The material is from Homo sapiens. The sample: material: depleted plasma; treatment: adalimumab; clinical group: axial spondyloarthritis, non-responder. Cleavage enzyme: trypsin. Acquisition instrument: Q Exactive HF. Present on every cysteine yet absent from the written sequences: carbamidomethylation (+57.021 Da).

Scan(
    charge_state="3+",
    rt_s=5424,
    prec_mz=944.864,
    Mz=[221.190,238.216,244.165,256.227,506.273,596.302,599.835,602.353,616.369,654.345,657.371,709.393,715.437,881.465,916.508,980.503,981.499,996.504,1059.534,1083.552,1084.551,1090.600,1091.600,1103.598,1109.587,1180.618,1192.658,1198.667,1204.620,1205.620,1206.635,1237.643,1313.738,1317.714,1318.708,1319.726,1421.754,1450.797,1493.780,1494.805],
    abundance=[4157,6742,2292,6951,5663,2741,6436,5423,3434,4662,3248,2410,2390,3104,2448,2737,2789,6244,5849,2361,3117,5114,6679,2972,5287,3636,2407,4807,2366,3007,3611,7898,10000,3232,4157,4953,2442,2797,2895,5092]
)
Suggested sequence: [+26.0157]-LAQKVPTADLEDVLPLAEDITNILSK
Chance of being right: 0.25
Runners-up: none
Measured neutral mass: 2831.570 Da
Labelled peaks: [(599.835, "y(11)-H2O^2"), (654.345, "b(12)^2"), (657.371, "y(12)^2"), (1103.598, "y(10)"), (1192.658, "b(11)"), (1198.667, "y(11)-H2O"), (1313.738, "y(12)")]